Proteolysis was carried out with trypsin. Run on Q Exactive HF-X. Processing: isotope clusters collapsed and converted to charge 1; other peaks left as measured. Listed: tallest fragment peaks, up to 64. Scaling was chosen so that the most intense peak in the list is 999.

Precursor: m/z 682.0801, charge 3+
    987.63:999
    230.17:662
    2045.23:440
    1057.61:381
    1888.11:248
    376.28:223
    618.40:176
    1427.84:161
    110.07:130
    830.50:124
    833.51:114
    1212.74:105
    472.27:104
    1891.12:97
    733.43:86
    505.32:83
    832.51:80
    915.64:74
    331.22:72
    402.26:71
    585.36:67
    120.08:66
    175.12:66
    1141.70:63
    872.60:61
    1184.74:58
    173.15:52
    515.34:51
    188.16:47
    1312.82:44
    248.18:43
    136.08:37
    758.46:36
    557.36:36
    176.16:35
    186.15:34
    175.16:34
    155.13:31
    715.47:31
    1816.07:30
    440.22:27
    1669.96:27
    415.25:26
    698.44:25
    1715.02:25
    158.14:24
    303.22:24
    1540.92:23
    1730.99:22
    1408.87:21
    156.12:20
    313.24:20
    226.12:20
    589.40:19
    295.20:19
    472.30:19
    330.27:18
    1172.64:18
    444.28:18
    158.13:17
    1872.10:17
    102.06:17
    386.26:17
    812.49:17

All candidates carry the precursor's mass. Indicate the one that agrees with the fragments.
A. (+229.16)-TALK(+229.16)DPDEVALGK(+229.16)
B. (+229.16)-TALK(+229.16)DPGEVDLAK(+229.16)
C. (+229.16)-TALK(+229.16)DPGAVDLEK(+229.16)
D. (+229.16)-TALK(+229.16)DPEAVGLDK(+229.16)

C.

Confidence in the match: confident
Fragment ions: 987.63 (b5) | 230.17 (intact tag) | 1057.61 (y8) | 376.28 (y1) | 618.40 (y3) | 1212.74 (b8) | 472.27 (y7-17(2+)) | 733.43 (y4) | 505.32 (y2) | 832.51 (y5) | 331.22 (b1) | 402.26 (b2) | 1141.70 (b7) | 872.60 (b4) | 1184.74 (a8) | 515.34 (b3) | 440.22 (internal PGAVD) | 303.22 (a1) | 226.12 (internal PGA) | 1172.64 (y9) | 102.06 (immonium E)